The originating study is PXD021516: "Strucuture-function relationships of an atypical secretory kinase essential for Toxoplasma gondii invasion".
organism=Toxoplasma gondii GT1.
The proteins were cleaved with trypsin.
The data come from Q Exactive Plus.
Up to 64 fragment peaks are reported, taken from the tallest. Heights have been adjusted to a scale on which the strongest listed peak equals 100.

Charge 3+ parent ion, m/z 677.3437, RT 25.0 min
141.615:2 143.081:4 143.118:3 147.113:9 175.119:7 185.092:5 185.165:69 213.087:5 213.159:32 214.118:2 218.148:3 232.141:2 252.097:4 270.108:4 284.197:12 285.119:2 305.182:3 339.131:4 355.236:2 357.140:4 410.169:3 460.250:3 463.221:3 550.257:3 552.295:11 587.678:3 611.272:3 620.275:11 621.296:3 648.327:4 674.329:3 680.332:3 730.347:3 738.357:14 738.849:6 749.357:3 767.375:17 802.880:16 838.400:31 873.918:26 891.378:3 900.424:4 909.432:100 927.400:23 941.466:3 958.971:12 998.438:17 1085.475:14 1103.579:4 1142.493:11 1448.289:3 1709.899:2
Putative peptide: LVAAAEQEDARVESQQSAK (0.99)
Molecular formula: C83H140N26O33; Monoisotopic mass: 2029.0076 Da; Share of listed intensity explained: 66%; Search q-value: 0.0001; Order not shown by the fragments: E8-D9, A10-E13, S14-Q16
Matched peaks: 143.081: int(AA), 147.113: y1, 185.165: a2, 213.159: b2, 214.118: int(AAA), 218.148: y2, 284.197: b3, 305.182: y3, 355.236: b4, 552.295: y10^2+, 648.327: y6, 674.329: y12^2+, 738.357: y13^2+, 802.880: y14^2+, 838.400: y15^2+, 873.918: y16^2+, 900.424: y17-H2O^2+, 909.432: y17^2+, 958.971: y18^2+, 1103.579: y10
Probable co-eluting peptide: DPGSAC[Carbamidomethyl]SGYGVER, 2+, precursor 677.79. Ions: 175.119: y1, 213.087: b2, 270.108: b3, 357.140: b4, 460.250: y4, 680.332: y6, 927.400: y8, 998.438: y9, 1085.475: y10, 1142.493: y11